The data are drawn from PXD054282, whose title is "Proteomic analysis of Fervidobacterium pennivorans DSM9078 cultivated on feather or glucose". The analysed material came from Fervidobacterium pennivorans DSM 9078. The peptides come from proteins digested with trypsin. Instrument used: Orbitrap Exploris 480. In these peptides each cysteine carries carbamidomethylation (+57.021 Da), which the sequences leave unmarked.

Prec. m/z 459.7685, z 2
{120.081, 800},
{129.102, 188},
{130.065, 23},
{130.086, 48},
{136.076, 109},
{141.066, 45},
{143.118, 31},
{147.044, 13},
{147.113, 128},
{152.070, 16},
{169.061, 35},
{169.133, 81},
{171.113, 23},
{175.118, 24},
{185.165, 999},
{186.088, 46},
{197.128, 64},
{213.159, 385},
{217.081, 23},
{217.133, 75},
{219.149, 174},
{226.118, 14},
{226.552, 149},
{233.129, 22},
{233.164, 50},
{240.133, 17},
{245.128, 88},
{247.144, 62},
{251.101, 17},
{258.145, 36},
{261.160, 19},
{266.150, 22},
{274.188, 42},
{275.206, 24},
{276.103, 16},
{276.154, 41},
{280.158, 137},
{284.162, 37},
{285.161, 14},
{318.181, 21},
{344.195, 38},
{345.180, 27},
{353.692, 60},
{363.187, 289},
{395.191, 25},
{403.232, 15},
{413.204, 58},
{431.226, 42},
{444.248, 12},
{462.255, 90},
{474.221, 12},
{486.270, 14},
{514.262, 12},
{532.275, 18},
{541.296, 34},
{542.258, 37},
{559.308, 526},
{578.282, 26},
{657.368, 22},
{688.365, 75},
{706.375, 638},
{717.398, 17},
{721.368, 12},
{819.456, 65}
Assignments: 147.113 (y1), 276.154 (y2), 363.187 (y3), 462.255 (y4), 559.308 (y5), 280.158 (y5^2), 706.375 (y6), 353.692 (y6^2), 819.456 (y7), 213.159 (b2), 129.102 (y1-H2O), 130.086 (y1-NH3), 258.145 (y2-H2O), 345.180 (y3-H2O), 444.248 (y4-H2O), 541.296 (y5-H2O), 688.365 (y6-H2O), 185.165 (a2), 169.133 (int PV-CO), 197.128 (int PV), 217.081 (int SE), 217.133 (int FP-CO), 233.164 (int IF-CO), 245.128 (int FP), 261.160 (int IF), 266.150 (int PVS-H2O), 284.162 (int PVS), 344.195 (int FPV), 413.204 (int PVSE), 431.226 (int FPVS), 120.081 (immonium F)
Matches: {"VIFPVSEK": "very high"}
Modified residues: none; Chemical formula: C44H71N9O12; Share of listed intensity explained: 82%; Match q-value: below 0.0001; From protein: ABC-type sugar transport system, periplasmic component (Ferpe_0452, H9UAP9); Neutral mass: 917.522 Da; Cleavage: one end was not made by the enzyme